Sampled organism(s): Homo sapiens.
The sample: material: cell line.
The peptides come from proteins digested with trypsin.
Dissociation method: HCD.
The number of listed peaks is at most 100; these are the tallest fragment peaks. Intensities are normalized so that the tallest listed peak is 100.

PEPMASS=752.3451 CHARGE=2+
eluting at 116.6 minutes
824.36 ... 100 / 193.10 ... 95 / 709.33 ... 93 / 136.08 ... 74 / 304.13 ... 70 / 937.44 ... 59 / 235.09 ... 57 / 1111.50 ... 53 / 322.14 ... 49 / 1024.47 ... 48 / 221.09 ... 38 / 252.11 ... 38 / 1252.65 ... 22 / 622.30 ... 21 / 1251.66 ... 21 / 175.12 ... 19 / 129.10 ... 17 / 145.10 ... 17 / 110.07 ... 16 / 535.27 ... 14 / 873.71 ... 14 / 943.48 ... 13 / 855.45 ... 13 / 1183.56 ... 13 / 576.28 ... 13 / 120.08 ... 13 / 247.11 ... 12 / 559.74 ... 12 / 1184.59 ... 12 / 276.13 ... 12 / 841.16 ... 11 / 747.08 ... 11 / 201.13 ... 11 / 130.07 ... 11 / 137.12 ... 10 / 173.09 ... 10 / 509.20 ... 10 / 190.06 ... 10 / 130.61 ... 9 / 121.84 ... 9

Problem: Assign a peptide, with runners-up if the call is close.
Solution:
1. GYTASSLDSSSSWR (confidence 0.99)

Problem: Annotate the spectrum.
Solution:
mz,ion
175.12,y1
535.27,y4
622.30,y5
709.33,y6
824.36,y7
937.44,y8
1024.47,y9
1111.50,y10
221.09,b2
322.14,b3
304.13,b3-H2O
193.10,a2
145.10,internal TA-CO
173.09,internal TA
201.13,internal SL
136.08,immonium Y

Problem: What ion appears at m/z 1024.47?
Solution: What appears at m/z 1024.47 is y9, namely the last 9 residues (SLDSSSSWR), charge 1+.

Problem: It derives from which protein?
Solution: Protein TASOR 2 (TASOR2, Q5VWN6), residues 2057 to 2070.

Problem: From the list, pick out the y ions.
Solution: y1, y4, y5, y6, y7, y8, y9 and y10.

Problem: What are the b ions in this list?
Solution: b2 and b3.